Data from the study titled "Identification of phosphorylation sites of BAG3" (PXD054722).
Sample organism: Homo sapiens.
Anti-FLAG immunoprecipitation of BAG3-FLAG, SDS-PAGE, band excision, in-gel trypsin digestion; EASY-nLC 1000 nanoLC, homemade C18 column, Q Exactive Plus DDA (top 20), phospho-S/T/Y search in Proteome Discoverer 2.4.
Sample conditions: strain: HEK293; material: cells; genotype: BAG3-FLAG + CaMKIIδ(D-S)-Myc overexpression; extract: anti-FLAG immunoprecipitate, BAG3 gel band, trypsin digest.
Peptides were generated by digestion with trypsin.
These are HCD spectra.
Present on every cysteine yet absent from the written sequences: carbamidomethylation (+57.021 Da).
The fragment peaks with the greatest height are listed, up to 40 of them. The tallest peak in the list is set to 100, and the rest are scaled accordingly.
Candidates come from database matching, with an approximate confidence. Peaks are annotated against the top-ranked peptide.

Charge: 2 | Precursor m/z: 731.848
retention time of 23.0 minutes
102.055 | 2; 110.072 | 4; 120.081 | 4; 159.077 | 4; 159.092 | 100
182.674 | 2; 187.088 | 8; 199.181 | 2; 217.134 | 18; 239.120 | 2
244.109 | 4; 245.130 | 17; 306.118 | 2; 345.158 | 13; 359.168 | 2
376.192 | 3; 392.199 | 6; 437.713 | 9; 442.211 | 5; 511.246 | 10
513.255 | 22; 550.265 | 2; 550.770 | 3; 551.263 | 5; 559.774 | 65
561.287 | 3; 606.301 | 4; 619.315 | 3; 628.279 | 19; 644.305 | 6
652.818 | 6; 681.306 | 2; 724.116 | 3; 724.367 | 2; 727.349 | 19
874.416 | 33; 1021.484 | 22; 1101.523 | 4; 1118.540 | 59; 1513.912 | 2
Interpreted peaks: 159.09 [immonium W], 559.77 [y_9++], 1118.54 [y_9], 874.42 [y_7], 513.26 [y_4], 1021.48 [y_8], 727.35 [y_6], 628.28 [y_5], 217.13 [internal-PF-CO], 245.13 [internal-PF], 345.16 [b_3], 511.25 [y_8++], 437.71 [y_7++], 644.31 [y_10-NH3++], 392.20 [internal-PFF], 652.82 [y_10++], 442.21 [b_4], 551.26 [y_9-NH3++], 110.07 [immonium H], 244.11 [internal-GW], 120.08 [immonium F], 159.08 [b_2], 1101.52 [y_9-NH3], 376.19 [y_3], 550.77 [y_9-H2O++], 359.17 [y_3-NH3]
Best hit: TGWPFFVDHNSR (confident, 99%)
Mods: none
Calculated mass: 1461.6789 Da
Explained intensity: 93%
Protein's organism: Homo sapiens
Measured neutral mass: 1461.681 Da
Peptide ends: one end was not made by the enzyme